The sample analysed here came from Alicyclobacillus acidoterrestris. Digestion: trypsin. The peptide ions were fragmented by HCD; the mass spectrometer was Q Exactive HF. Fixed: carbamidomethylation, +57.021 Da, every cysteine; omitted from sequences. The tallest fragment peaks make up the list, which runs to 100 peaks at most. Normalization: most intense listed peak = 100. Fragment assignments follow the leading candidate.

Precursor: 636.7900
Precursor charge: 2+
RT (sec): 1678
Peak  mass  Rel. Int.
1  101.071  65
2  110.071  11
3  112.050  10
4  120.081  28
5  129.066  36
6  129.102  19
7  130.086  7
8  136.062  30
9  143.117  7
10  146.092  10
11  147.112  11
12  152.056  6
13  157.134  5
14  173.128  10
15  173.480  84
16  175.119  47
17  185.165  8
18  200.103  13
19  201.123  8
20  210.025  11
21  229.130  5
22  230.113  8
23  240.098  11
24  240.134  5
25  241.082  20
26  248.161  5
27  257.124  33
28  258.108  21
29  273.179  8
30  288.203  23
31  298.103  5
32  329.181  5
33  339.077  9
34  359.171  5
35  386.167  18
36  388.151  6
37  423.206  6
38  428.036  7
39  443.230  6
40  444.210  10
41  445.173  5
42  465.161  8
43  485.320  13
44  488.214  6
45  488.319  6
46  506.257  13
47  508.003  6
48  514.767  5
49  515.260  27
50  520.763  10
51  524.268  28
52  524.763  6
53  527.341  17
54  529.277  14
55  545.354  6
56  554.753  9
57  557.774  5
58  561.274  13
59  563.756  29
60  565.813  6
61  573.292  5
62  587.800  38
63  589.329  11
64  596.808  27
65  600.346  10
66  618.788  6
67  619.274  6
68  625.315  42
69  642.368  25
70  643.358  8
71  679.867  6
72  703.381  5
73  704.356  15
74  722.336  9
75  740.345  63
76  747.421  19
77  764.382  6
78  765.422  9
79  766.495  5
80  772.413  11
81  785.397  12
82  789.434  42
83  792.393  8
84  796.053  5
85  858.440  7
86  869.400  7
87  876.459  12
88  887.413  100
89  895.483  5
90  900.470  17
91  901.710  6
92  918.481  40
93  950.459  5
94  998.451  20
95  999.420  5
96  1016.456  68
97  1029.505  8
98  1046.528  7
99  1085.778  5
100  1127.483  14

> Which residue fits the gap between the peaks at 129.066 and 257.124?
The distance between the peaks is 128.058, which fits the residue mass of glutamine (Q), 128.059.

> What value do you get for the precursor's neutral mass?
1271.565 Da, found by subtracting 1.00728 from the m/z and multiplying the difference by 2.

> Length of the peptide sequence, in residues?
10 residues in total.

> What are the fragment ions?
101.071 a_2; 120.081 immonium F; 129.066 b_2; 175.119 y_1; 200.103 int. AQ; 229.130 a_3; 230.113 int. QE-28; 240.098 b_3-17; 257.124 b_3; 258.108 int. QE; 288.203 y_2; 386.167 b_4; 444.210 y_6^2+; 527.341 y_4-98; 563.756 y_8-18^2+; 587.800 precursor-98^2+; 625.315 y_4; 642.368 y_5-98; 722.336 y_5-18; 740.345 y_5; 789.434 y_6-98; 869.400 y_6-18; 887.413 y_6; 918.481 y_7-98; 998.451 y_7-18; 999.420 y_7-17; 1016.456 y_7; 1046.528 y_8-98; 1127.483 y_8-17

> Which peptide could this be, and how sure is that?
GAQEFDT[Phospho]RIR
Probability: 99%
Next best: none